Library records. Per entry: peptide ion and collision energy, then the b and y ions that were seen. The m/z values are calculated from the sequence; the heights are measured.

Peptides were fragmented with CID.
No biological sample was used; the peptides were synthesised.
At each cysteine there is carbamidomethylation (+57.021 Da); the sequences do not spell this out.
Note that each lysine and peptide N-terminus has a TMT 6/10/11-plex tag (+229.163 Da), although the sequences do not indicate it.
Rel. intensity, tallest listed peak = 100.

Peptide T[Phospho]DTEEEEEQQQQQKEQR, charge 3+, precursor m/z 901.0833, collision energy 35
(303.1775,11%) = y2
(395.2426,1%) = y4²⁺
(411.1842,6%) = b1
(432.2201,3%) = y3
(459.2719,2%) = y5²⁺
(523.3012,2%) = y6²⁺
(526.2112,15%) = b2
(587.3305,4%) = y7²⁺
(627.2589,2%) = b3
(651.3598,6%) = y8²⁺
(715.3891,19%) = y9²⁺
(756.3015,5%) = b4
(779.9104,28%) = y10²⁺
(789.4780,4%) = y4
(844.4317,13%) = y11²⁺
(885.3441,5%) = b5
(908.9530,14%) = y12²⁺
(917.5366,4%) = y5
(973.4743,32%) = y13²⁺
(1014.3866,7%) = b6
(1037.9956,14%) = y14²⁺
(1045.5952,10%) = y6
(1088.5194,100%) = y15²⁺
(1135.5149,4%) = b14²⁺
(1143.4292,8%) = b7
(1146.0328,63%) = y16²⁺
(1173.6538,5%) = y7
(1200.0363,19%) = b15²⁺
(1264.0656,8%) = b16²⁺
(1272.4718,13%) = b8
(1301.7123,3%) = y8
(1400.5304,2%) = b9
(1429.7709,1%) = y9
(1528.5890,1%) = b10
(1558.8135,1%) = y10

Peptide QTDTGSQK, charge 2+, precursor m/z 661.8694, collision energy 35
(358.2288,17%) = b1
(375.2214,2%) = y5²⁺
(376.2757,18%) = y1
(459.2765,11%) = b2
(504.3343,9%) = y2
(574.3034,100%) = b3
(591.3663,7%) = y3
(648.3878,19%) = y4
(675.3511,6%) = b4
(732.3726,2%) = b5
(749.4355,83%) = y5
(819.4046,3%) = b6
(864.4624,18%) = y6
(947.4631,7%) = b7
(965.5101,32%) = y7

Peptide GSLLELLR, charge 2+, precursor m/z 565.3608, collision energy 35
(175.1190,16%) = y1
(287.1917,4%) = b1
(288.2030,2%) = y2
(374.2237,5%) = b2
(401.2871,52%) = y3
(487.3078,15%) = b3
(530.3297,4%) = y4
(600.3918,20%) = b4
(643.4138,6%) = y5
(729.4344,100%) = b5
(756.4978,5%) = y6
(842.5185,59%) = b6
(843.5298,15%) = y7
(955.6025,36%) = b7